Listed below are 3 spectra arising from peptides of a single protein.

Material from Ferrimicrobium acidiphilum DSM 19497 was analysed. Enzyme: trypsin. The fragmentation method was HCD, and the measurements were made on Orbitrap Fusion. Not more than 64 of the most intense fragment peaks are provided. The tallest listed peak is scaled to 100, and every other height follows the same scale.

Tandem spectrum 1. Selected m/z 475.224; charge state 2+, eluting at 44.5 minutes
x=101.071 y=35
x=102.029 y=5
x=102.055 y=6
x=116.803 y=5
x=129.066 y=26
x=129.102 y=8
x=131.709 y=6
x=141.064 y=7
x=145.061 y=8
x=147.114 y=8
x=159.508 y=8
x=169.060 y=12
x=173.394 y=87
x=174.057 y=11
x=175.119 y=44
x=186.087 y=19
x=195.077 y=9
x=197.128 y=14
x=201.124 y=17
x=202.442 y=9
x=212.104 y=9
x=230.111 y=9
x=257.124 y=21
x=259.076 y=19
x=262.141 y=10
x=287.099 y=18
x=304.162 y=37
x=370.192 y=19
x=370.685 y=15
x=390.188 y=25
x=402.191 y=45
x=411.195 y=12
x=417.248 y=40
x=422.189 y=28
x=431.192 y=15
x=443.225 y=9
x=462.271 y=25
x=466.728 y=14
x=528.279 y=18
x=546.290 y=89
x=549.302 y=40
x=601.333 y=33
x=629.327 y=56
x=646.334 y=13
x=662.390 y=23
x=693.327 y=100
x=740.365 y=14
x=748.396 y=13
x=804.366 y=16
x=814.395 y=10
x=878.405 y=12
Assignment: AGQM(+15.99)ELER (almost certain)
Peak annotations: [(693.33, "y_5"), (546.29, "y_4"), (629.33, "y_5-CH4SO"), (402.19, "y_6-H2O^2"), (175.12, "y_1"), (417.25, "y_3"), (304.16, "y_2"), (101.07, "a_2"), (129.07, "b_2"), (257.12, "b_3"), (186.09, "int. GQ"), (528.28, "y_4-H2O"), (431.19, "y_7-NH3^2"), (878.41, "y_7"), (411.20, "y_6^2"), (443.23, "parent-CH4SO^2"), (102.06, "Imm-E")]

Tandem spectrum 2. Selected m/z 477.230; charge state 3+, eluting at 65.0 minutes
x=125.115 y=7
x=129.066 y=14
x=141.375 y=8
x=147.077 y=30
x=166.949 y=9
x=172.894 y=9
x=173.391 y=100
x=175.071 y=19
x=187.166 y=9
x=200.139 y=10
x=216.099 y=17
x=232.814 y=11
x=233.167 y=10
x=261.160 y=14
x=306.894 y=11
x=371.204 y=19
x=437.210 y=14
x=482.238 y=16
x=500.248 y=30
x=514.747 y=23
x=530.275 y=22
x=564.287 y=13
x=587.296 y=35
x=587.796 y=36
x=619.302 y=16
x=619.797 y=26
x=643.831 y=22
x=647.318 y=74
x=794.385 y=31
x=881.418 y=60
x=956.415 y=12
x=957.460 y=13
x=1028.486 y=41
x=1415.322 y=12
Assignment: SSQVFSFFESHK (almost certain)
Peak annotations: [(647.32, "y_5"), (881.42, "y_7"), (1028.49, "y_8"), (794.39, "y_6"), (500.25, "y_4"), (147.08, "a_2"), (619.80, "y_10-NH3^2"), (514.75, "y_8^2"), (371.20, "y_3"), (175.07, "b_2"), (216.10, "int. SQ"), (619.30, "y_10-H2O^2"), (482.24, "y_4-H2O"), (564.29, "y_9^2")]

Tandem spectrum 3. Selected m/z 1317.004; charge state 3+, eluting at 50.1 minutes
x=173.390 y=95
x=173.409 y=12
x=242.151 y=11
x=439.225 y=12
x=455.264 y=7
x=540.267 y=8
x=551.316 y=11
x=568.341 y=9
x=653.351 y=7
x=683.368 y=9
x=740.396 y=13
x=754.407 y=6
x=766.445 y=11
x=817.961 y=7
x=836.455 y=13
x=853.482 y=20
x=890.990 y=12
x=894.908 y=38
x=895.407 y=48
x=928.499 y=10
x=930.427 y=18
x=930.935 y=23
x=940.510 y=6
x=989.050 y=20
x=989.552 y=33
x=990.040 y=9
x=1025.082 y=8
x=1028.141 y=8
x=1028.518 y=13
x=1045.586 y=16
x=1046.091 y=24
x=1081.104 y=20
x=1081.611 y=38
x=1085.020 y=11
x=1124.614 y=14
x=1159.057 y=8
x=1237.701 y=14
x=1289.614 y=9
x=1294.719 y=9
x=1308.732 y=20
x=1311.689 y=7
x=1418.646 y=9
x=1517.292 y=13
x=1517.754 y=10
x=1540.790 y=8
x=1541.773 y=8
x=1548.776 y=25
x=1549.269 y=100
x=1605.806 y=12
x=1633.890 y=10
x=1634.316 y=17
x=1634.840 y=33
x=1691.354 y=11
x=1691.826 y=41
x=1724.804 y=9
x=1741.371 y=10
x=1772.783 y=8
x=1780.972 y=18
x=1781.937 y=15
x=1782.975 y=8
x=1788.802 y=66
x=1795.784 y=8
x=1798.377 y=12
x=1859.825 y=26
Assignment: LGALNVDGLPSTRPIEFPVIAPSDAENM(+15.99)FDLLTYEK (almost certain)
Peak annotations: [(1788.80, "y_15"), (895.41, "y_15^2 M+1"), (894.91, "y_15^2"), (1081.61, "b_21^2 M+1"), (989.55, "b_19^2 M+1"), (1859.83, "y_16"), (1548.78, "y_27^2"), (1046.09, "b_20^2 M+1"), (930.94, "y_16^2 M+1"), (853.48, "b_9"), (1081.10, "b_21^2"), (989.05, "b_19^2"), (930.43, "y_16^2"), (1780.97, "b_17"), (1045.59, "b_20^2"), (1028.52, "y_8"), (836.46, "b_9-NH3"), (740.40, "b_8"), (890.99, "b_17^2"), (439.23, "y_3"), (551.32, "b_6-NH3"), (1085.02, "y_19^2"), (242.15, "b_3"), (1691.35, "y_30^2"), (766.45, "y_6"), (1633.89, "b_16"), (568.34, "b_6"), (1418.65, "y_11"), (1724.80, "y_15-CH4SO"), (1289.61, "y_10"), (683.37, "b_7"), (1294.72, "b_13"), (540.27, "y_4"), (653.35, "y_5")]

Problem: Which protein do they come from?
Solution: Aminopeptidase (pepN, A0A0D8FXE1).

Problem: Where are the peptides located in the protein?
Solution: AGQMELER (287-294), LGALNVDGLPSTRPIEFPVIAPSDAENMFDLLTYEK (353-388), SSQVFSFFESHK (802-813).

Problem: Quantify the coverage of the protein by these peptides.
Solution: 56 of 847 residues covered (7%).